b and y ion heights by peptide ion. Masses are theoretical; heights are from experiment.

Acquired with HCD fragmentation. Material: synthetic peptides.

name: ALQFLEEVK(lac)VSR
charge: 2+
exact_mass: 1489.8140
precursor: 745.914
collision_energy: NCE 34
MZ: [175.119, 185.128, 262.151, 313.187, 361.219, 460.255, 561.336, 573.340, 660.404, 702.382, 789.446, 831.425, 918.489, 930.493, 1031.573, 1130.609, 1178.642, 1229.678, 1306.700]
rel: [32, 22, 20, 44, 15, 12, 26, 3, 28, 1, 48, 1, 100, 1, 81, 4, 90, 3, 14]
assignment: ["y1", "b2", "y2", "b3", "y3", "b4", "y4", "b5", "y5", "b6", "y6", "b7", "y7", "b8", "y8", "b9", "y9", "b10", "y10"]

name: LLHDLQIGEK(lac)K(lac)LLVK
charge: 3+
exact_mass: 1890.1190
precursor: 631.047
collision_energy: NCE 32
MZ: [147.113, 227.175, 240.134, 246.181, 296.676, 336.736, 359.265, 360.706, 364.234, 417.248, 436.794, 445.758, 472.349, 479.261, 529.826, 586.368, 592.345, 672.465, 710.396, 720.404, 764.453, 833.488, 872.582, 890.509, 1001.624, 1019.552, 1058.646, 1171.730, 1219.668]
rel: [100, 13, 5, 27, 6, 2, 32, 14, 8, 6, 9, 3, 26, 42, 7, 6, 25, 55, 2, 86, 12, 19, 32, 10, 21, 12, 57, 7, 9]
assignment: ["y1", "b2", "b4(2+)", "y2", "b5(2+)", "y5(2+)", "y3", "b6(2+)", "b3", "b7(2+)", "y6(2+)", "b8(2+)", "y4", "b4", "y8(2+)", "y9(2+)", "b5", "y5", "b11(2+)", "b6", "y12(2+)", "b7", "y6", "b8", "y7", "b9", "y8", "y9", "b10"]

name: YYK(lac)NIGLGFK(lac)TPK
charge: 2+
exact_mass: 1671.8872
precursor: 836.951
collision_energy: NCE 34
MZ: [147.113, 244.166, 327.134, 345.213, 527.250, 545.329, 641.293, 692.398, 749.419, 754.377, 862.503, 919.525, 1032.609, 1146.652, 1346.768]
rel: [37, 63, 9, 38, 53, 19, 10, 9, 41, 10, 16, 100, 32, 49, 29]
assignment: ["y1", "y2", "b2", "y3", "b3", "y4", "b4", "y5", "y6", "b5", "y7", "y8", "y9", "y10", "y11"]

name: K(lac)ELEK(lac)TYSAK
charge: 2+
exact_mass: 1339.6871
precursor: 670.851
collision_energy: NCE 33
MZ: [147.113, 218.150, 305.182, 330.166, 443.250, 468.245, 569.293, 572.293, 769.409, 898.452, 1011.536, 1123.552, 1140.578]
rel: [24, 12, 28, 65, 27, 24, 35, 7, 32, 40, 100, 7, 38]
assignment: ["y1", "y2", "y3", "b2", "b3", "y4", "y5", "b4", "y6", "y7", "y8", "b8", "y9"]

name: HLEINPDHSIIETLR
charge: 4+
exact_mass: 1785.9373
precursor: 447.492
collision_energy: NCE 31
MZ: [144.605, 175.119, 190.600, 195.129, 251.150, 288.203, 304.164, 316.192, 380.193, 389.251, 394.216, 410.203, 478.733, 484.780, 493.277, 518.293, 522.249, 538.282, 542.293, 578.791, 590.820, 607.320, 631.377, 635.333, 647.841, 699.854, 744.461, 819.400, 831.493, 956.458, 968.552, 1043.490, 1083.579, 1156.575, 1180.632]
rel: [2, 51, 1, 8, 79, 27, 3, 4, 71, 94, 2, 1, 18, 21, 46, 100, 66, 2, 7, 19, 48, 12, 28, 5, 1, 3, 10, 8, 21, 1, 7, 1, 3, 1, 1]
assignment: ["y2(2+)", "y1", "b3(2+)", "y3(2+)", "b2", "y2", "b5(2+)", "y5(2+)", "b3", "y3", "y10(3+)", "b7(2+)", "b8(2+)", "y8(2+)", "b4", "y4", "b9(2+)", "b14(3+)", "y9(2+)", "b10(2+)", "y10(2+)", "b5", "y5", "b11(2+)", "y11(2+)", "b12(2+)", "y6", "b7", "y7", "b8", "y8", "b9", "y9", "b10", "y10"]

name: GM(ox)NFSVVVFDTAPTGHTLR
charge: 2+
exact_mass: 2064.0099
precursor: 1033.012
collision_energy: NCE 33
MZ: [175.119, 205.064, 319.107, 389.251, 466.175, 526.310, 652.276, 781.432, 852.469, 953.516, 1068.543, 1215.612, 1314.680, 1413.749, 1512.817, 1599.849]
rel: [26, 18, 25, 6, 17, 12, 8, 57, 22, 59, 43, 100, 78, 64, 27, 22]
assignment: ["y1", "b2", "b3", "y3", "b4", "y4", "b6", "y7", "y8", "y9", "y10", "y11", "y12", "y13", "y14", "y15"]

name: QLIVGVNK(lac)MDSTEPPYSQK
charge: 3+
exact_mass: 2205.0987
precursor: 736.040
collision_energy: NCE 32
MZ: [138.089, 147.113, 242.150, 275.171, 355.234, 360.190, 362.203, 462.779, 475.235, 610.392, 622.320, 719.372, 841.427, 848.415, 926.443, 949.463, 1036.495, 1055.592, 1151.521, 1170.619, 1257.651, 1282.562]
rel: [1, 27, 21, 6, 18, 37, 26, 12, 1, 13, 21, 100, 2, 10, 2, 15, 10, 1, 11, 2, 2, 2]
assignment: ["y2(2+)", "y1", "b2", "y2", "b3", "y6(2+)", "y3", "b8(2+)", "y8(2+)", "b6", "y5", "y6", "b15(2+)", "y7", "y16(2+)", "y8", "y9", "b9", "y10", "b10", "b11", "y11"]

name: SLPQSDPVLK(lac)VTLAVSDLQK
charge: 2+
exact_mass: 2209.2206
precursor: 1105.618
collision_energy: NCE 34
MZ: [147.113, 201.123, 275.171, 388.255, 426.235, 503.282, 590.314, 628.294, 689.383, 760.420, 761.430, 824.415, 873.504, 937.499, 974.552, 1005.560, 1073.620, 1137.615, 1273.736, 1386.820, 1485.889, 1582.941, 1697.968, 1785.000]
rel: [15, 12, 25, 27, 7, 23, 72, 8, 43, 59, 18, 11, 31, 31, 100, 21, 74, 11, 69, 47, 9, 99, 14, 20]
assignment: ["y1", "b2", "y2", "y3", "b4", "y4", "y5", "b6", "y6", "y7", "b14(2+)", "b8", "y8", "b9", "y9", "y18(2+)", "y10", "b10", "y11", "y12", "y13", "y14", "y15", "y16"]

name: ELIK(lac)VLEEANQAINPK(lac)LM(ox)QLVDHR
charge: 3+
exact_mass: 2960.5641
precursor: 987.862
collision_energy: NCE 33
MZ: [175.119, 243.134, 312.178, 356.218, 427.205, 514.271, 526.273, 556.334, 639.357, 655.403, 662.856, 719.877, 767.416, 768.487, 776.419, 914.451, 932.989, 968.507, 1027.535, 1033.028, 1097.550, 1154.092, 1203.626, 1227.651, 1303.684, 1324.704, 1325.704, 1438.747, 1551.831, 1622.868]
rel: [26, 62, 100, 14, 21, 2, 12, 22, 11, 17, 18, 10, 14, 3, 3, 11, 3, 3, 14, 5, 9, 11, 5, 5, 5, 48, 42, 34, 9, 5]
assignment: ["y1", "b2", "y2", "b3", "y3", "y8(2+)", "y4", "b4", "y5", "b5", "y10(2+)", "y11(2+)", "y6", "b6", "y12(2+)", "y7", "y15(2+)", "y16(2+)", "y8", "y17(2+)", "y18(2+)", "y19(2+)", "y20(2+)", "y9", "y21(2+)", "y10", "b22(2+)", "y11", "y12", "y13"]

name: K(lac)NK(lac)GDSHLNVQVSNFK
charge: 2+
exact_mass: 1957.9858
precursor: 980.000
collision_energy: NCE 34
MZ: [147.113, 294.181, 315.166, 408.224, 495.256, 515.282, 594.325, 833.413, 1024.506, 1237.617]
rel: [58, 63, 70, 44, 100, 63, 34, 48, 37, 54]
assignment: ["y1", "y2", "b2", "y3", "y4", "b3", "y5", "b14(2+)", "b8", "b10"]

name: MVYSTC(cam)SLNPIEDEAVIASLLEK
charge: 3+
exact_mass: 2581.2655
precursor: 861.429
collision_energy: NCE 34
MZ: [147.113, 231.116, 276.155, 389.239, 394.180, 481.212, 502.324, 589.356, 660.393, 742.290, 763.919, 773.477, 829.322, 872.545, 942.406, 943.582, 1056.449, 1072.625, 1187.652, 1266.586, 1316.694, 1429.778, 1526.831]
rel: [19, 56, 23, 33, 19, 11, 27, 58, 86, 7, 6, 100, 10, 71, 14, 42, 53, 21, 36, 6, 71, 6, 18]
assignment: ["y1", "b2", "y2", "y3", "b3", "b4", "y4", "y5", "y6", "b6", "y14(2+)", "y7", "b7", "y8", "b8", "y9", "b9", "y10", "y11", "b11", "y12", "y13", "y14"]

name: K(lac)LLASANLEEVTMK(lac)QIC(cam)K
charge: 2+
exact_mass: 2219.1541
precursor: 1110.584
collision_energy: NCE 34
MZ: [147.113, 314.207, 427.292]
rel: [20, 87, 100]
assignment: ["y1", "b2", "b3"]